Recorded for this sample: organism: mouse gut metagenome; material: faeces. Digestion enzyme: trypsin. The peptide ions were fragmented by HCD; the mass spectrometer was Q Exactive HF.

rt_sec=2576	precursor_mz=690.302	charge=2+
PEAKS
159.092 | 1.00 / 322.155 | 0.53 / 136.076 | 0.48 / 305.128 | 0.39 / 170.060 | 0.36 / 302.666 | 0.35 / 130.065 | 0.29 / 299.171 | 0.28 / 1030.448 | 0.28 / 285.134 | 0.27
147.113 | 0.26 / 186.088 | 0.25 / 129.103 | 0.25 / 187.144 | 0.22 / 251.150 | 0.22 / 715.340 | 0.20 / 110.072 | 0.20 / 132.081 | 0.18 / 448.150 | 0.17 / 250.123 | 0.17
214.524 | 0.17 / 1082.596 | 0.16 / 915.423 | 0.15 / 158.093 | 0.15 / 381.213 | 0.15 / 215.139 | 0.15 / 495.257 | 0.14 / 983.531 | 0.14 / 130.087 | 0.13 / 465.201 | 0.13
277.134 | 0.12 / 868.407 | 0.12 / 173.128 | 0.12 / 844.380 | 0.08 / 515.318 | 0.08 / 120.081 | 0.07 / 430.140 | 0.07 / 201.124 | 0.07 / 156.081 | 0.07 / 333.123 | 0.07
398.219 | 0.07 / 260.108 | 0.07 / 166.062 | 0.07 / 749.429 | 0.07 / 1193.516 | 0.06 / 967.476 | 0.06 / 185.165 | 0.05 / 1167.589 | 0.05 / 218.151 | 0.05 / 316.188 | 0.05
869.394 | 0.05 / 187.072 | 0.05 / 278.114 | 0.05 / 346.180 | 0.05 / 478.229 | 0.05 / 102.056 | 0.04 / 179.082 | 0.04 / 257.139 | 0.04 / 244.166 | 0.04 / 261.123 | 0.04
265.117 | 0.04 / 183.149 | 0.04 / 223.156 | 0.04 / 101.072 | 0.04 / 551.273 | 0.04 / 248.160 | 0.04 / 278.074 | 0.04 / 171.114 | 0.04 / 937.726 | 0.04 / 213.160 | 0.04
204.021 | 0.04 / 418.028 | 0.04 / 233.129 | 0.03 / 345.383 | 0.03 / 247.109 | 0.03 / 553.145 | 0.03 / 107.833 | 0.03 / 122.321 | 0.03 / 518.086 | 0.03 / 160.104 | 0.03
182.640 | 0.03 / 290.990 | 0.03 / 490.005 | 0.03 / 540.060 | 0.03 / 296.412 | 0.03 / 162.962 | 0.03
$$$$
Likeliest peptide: WYDAEGYNYAK, almost certain
Modified residues: none
Theoretical neutral mass: 1378.5830 Da
Intensity explained: 37%
Bonds covered: 9 of 10
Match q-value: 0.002
Interpreted peaks:
- imm(E), 102.056
- y1-H2O, 129.103
- y1-NH3, 130.087
- imm(Y), 136.076
- y1, 147.113
- imm(W), 159.092
- y2-NH3, 201.124
- y2, 218.151
- a2, 322.155
- y3, 381.213
- y4-NH3, 478.229
- y4, 495.257
- y6, 715.340
- y7, 844.380
- y8, 915.423
- y9, 1030.448
- y10, 1193.516